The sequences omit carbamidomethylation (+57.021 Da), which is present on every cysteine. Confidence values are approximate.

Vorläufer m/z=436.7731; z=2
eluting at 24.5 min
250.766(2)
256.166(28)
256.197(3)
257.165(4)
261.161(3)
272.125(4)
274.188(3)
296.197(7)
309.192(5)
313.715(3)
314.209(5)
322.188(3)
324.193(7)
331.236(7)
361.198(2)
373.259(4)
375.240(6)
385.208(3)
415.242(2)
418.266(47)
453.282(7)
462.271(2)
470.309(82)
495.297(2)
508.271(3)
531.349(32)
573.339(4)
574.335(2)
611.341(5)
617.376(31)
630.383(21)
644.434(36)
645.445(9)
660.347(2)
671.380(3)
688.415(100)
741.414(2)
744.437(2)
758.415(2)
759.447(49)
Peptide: LAAFPVVR
P(correct): 99%
Modified residues: none
Formula: C42H69N11O9
Calculated mass: 871.5280 Da
Backbone bonds with an ion: 6 of 7
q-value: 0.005
Protein match: Iron-sulfur cluster-binding protein, Rieske family (MXAN_6572, Q1CY29)
Stretches of unproven order: V7-R8
Matched peaks: 688.415 (y6), 470.309 (y4), 759.447 (y7), 617.376 (y5), 256.166 (b3), 453.282 (y4-NH3), 296.197 (internal PVV), 309.192 (y5++), 257.165 (y2-NH3), 373.259 (y3), 274.188 (y2)

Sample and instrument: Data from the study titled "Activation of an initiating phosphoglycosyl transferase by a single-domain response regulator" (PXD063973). The sample analysed here came from Myxococcus xanthus DK 1622. Experimental condition: strain: DK1622 background; material: cells. Protein cleavage by trypsin. Tandem mass spectra were obtained on Orbitrap Exploris 480 by means of HCD fragmentation.